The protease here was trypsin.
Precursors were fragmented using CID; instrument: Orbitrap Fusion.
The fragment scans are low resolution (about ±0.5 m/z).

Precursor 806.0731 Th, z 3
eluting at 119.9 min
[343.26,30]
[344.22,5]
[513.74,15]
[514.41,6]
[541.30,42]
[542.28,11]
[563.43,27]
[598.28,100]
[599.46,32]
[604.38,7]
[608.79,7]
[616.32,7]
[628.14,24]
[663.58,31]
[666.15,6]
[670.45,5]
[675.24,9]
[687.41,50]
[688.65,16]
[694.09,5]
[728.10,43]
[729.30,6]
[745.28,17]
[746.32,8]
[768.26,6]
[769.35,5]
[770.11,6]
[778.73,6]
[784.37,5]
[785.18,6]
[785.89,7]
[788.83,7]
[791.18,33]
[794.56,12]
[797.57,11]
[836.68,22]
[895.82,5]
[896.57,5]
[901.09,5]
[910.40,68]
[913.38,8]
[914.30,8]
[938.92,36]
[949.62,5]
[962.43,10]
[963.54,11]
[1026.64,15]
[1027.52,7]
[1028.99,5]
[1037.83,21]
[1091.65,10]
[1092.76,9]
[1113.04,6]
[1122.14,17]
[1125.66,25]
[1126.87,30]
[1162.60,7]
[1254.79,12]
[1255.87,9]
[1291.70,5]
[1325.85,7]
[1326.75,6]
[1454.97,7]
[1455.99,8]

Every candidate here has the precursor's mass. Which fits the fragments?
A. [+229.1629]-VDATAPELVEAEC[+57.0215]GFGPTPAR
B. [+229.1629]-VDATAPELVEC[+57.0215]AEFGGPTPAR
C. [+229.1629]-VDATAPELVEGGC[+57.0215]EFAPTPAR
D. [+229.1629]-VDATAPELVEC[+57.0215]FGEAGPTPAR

A, [+229.1629]-VDATAPELVEAEC[+57.0215]GFGPTPAR.

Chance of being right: 99%
Identified fragments: 598.28 is y6, 910.40 is b15^2, 687.41 is b5, 728.10 is b12^2, 541.30 is y5, 938.92 is b16^2, 599.46 is y6 13C, 663.58 is b11^2, 343.26 is y3, 563.43 is b9^2, 1125.66 is b9, 628.14 is b10^2, 836.68 is b14^2, 1037.83 is b18^2, 745.28 is y7, 1026.64 is b8, 1254.79 is b10, 542.28 is y5 13C, 962.43 is y9, 1091.65 is y10, 1255.87 is b10 13C, 746.32 is y7 13C, 913.38 is b7, 1027.52 is b8 13C, 616.32 is b4, 1162.60 is y11, 1325.85 is b11, 1326.75 is b11 13C, 1291.70 is y12